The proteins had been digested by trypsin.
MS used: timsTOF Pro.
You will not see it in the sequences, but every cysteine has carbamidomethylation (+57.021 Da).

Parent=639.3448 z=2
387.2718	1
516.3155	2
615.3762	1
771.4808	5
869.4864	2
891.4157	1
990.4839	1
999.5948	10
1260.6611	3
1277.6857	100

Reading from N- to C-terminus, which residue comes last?
Arginine (R)

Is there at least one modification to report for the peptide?
No, none to report.

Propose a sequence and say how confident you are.
1) YDLDRVEVLR	confident, 99%

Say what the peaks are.
1277.6857 precursor, 999.5948 y8, 771.4808 y6, 869.4864 y7-NH3, 516.3155 y4, 387.2718 y3, 990.4839 b8, 891.4157 b7, 615.3762 y5

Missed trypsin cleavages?
Yes, 1; the enzyme did not cut after R5.

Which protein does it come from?
TonB-dependent receptor (CCNA_02048, A0A0H3C9P0), residues 138 to 147.

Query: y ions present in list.
y3, y4, y5, y6 and y8.

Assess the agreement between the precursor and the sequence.
Referenced to the computed m/z of 639.3461, the error is -2.0 ppm.